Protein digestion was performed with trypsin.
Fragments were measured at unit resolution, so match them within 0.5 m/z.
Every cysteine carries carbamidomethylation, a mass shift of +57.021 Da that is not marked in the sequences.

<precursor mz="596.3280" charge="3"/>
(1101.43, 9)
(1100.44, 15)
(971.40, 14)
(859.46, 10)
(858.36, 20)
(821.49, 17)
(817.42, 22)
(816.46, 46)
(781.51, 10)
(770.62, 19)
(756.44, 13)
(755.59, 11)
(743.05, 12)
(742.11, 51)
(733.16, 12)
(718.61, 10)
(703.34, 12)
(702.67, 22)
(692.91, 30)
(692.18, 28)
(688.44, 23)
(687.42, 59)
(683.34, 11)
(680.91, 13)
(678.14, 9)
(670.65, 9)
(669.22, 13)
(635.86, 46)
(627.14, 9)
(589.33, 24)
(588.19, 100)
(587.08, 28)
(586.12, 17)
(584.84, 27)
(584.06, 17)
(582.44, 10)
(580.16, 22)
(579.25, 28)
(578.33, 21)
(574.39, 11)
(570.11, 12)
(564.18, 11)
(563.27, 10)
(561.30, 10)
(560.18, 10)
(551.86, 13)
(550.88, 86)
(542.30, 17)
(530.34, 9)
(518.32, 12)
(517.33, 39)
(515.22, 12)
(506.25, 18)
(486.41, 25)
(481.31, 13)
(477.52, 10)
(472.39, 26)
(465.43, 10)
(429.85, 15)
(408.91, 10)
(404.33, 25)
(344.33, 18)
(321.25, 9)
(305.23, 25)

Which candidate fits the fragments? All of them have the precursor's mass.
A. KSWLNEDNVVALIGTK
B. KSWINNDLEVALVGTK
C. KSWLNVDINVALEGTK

KSWINNDLEVALVGTK, labeled B. Ion types: b and y; matched: 6 for A, 23 for B and 9 for C.

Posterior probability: 0.99
Fragment assignments:
588.19 → y6
550.88 → b9++
687.42 → y7
742.11 → b13++
816.46 → y8
635.86 → b11++
517.33 → y5
404.33 → y4
486.41 → b8++
305.23 → y3
589.33 → y6 isotope
688.44 → y7 isotope
817.42 → y8 isotope
858.36 → b7
770.62 → b14++
344.33 → y7++
429.85 → b7++
1100.44 → b9
971.40 → b8
518.32 → y5 isotope
515.22 → b4
859.46 → b7 isotope
465.43 → y9++
408.91 → y8++
1101.43 → b9 isotope